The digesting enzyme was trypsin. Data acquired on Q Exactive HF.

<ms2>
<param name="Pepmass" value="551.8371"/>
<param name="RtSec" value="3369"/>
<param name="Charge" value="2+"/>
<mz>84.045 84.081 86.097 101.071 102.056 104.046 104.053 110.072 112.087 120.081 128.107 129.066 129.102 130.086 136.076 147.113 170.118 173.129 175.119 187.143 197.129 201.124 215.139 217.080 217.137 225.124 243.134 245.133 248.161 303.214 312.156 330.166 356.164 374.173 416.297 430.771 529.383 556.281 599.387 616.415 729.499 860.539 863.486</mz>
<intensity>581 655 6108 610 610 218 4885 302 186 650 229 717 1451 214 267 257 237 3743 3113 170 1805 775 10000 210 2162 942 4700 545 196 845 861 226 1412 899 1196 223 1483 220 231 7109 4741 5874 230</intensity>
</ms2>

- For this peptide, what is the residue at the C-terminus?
  R (arginine).

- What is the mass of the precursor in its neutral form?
  Applying (m/z − 1.00728) × 2 yields 1101.660 Da.

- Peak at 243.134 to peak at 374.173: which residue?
  Difference 131.039, in line with methionine (M) (residue mass 131.040).

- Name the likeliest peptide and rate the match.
  EIMLSLLKR
Assignment confidence: 0.99

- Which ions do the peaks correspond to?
    84.045 Imm-E-H2O
  84.081 Imm-K-NH3
  86.097 Imm-L/I
  102.056 a1
  104.053 Imm-M
  112.087 Imm-R-NH3
  173.129 internal LS-CO
  175.119 y1
  201.124 internal LS
  215.139 a2
  217.137 internal IM-CO
  225.124 b2-H2O
  243.134 b2
  245.133 internal IM
  303.214 y2
  356.164 b3-H2O
  374.173 b3
  416.297 y3
  430.771 y7++
  529.383 y4
  556.281 b5-H2O
  599.387 y5-NH3
  616.415 y5
  729.499 y6
  860.539 y7

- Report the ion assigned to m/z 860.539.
  Identity of m/z 860.539: y7 - the last 7 residues (MLSLLKR), charge 1+.

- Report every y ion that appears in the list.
  y1, y2, y3, y4, y5, y6 and y7.

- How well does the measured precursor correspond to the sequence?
  The error is +1.5 ppm relative to the theoretical m/z of 551.8363.